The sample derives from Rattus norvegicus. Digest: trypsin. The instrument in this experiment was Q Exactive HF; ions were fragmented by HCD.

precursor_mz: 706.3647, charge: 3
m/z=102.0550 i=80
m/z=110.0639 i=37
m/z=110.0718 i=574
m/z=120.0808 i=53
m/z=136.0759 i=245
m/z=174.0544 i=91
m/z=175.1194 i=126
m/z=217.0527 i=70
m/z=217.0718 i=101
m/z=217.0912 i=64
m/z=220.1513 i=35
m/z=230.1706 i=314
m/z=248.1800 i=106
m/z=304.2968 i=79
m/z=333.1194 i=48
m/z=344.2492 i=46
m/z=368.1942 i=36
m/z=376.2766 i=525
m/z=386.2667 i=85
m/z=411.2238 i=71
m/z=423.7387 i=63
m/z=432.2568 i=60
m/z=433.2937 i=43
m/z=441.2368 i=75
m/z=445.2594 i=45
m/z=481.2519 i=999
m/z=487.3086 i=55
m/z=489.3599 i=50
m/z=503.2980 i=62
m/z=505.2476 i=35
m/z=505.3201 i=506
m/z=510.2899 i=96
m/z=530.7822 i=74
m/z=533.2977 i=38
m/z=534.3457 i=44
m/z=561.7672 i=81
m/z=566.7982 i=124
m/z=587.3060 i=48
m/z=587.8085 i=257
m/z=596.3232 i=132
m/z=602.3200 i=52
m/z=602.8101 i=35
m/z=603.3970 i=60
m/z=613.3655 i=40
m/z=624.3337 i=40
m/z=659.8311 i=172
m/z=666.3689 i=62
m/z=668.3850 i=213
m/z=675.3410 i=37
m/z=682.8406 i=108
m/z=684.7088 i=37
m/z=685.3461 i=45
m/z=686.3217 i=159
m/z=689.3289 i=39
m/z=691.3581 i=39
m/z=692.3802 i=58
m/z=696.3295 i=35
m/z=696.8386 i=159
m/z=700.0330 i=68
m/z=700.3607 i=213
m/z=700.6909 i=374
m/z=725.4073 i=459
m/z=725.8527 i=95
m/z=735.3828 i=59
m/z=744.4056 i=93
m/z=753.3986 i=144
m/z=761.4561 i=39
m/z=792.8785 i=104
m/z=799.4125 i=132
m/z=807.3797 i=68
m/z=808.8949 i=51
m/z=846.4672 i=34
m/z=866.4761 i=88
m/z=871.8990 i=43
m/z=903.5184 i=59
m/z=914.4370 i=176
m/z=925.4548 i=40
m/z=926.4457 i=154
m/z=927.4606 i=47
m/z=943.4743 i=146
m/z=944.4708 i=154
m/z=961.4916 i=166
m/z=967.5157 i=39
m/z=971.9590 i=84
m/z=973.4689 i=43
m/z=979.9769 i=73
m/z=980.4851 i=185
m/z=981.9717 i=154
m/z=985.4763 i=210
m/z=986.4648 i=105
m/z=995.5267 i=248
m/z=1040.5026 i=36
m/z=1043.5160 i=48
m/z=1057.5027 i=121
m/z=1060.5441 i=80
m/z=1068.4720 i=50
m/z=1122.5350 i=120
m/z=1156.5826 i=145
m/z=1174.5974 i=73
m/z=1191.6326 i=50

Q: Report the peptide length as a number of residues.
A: Peptide length = 13 residues.

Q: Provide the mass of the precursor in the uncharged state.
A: (m/z − 1.00728) × 3 = 2116.072 Da.

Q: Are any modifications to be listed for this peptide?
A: Yes, specifically a TMT 6/10/11-plex tag on the N-terminus, dioxidation on W9 and a TMT 6/10/11-plex tag on K13.

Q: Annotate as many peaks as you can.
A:
  376.2766 y1 +K[TMT6plex]
  505.3201 y2 +E
  668.3850 y3 +Y
  725.4073 y4 +G
  943.4743 y5 +W[Dioxidation]
  1057.5027 y6 +N
  1156.5826 y7 +V
  386.2667 b1 +[TMT6plex]-R
  846.4672 b5
  423.7387 b5^2
  961.4916 b6 +D
  481.2519 b6^2
  1060.5441 b7 +V
  530.7822 b7^2
  1174.5974 b8 +N
  587.8085 b8^2
  696.8386 b9^2 +W[Dioxidation]
  487.3086 y2-H2O
  925.4548 y5-H2O
  926.4457 y5-NH3
  1040.5026 y6-NH3
  613.3655 b3-NH3
  944.4708 b6-NH3
  1043.5160 b7-NH3
  700.3607 parent-H2O^3
  700.6909 parent-NH3^3
  333.1194 int. NW[Dioxidation]
  102.0550 Imm-E
  120.0808 Imm-F
  136.0759 Imm-Y
  230.1706 intact tag

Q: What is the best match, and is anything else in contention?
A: [TMT6plex]-RPFSEDVNW[Dioxidation]GYEK[TMT6plex]
Assignment confidence: fairly high

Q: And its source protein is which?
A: Secretogranin-1 (Chgb, O35314), residues 571 to 583.

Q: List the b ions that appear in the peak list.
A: b1, b5, b6, b7, b8 and b9.